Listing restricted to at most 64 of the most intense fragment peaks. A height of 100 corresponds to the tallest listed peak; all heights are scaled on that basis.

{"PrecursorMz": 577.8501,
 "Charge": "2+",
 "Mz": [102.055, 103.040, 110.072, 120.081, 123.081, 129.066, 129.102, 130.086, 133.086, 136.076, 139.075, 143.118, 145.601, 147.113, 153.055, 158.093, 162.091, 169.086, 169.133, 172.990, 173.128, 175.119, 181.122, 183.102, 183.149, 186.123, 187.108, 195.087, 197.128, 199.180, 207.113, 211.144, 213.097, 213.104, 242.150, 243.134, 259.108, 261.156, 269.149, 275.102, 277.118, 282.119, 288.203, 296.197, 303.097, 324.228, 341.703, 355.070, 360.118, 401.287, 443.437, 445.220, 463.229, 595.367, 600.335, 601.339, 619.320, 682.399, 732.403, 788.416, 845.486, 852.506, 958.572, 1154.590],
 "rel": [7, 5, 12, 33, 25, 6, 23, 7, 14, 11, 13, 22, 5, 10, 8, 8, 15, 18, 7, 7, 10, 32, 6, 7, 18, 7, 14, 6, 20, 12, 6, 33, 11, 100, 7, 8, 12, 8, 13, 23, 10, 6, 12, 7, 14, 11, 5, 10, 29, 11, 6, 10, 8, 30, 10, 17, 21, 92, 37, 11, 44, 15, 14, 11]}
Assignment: VPLILGVW[Oxidation]GGK [0.90]
Formula: C56H91N13O13
Calculated monoisotopic mass: 1153.6859 Da
Intensity explained: 22%
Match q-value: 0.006
Neutral mass: 1153.686 Da
Identified fragments:
  845.486 y8
  732.403 y7
  129.102 y1-18
  619.320 y6
  197.128 b2
  187.108 y2-17
  958.572 y9
  147.113 y1
  445.220 y4-18
  463.229 y4
  261.156 y3
  169.133 a2
  130.086 y1-17
  186.123 y2-18

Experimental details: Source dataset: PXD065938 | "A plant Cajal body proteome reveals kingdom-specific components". The sample is from Nicotiana benthamiana. The sample: material: leaf; extract: streptavidin-enriched biotinylated proteins; treatment: biotin labelling; method: Q Exactive HF, top7; pooled peak list. Proteolysis was carried out with trypsin. Note that fragments of known charge are reported as if singly charged.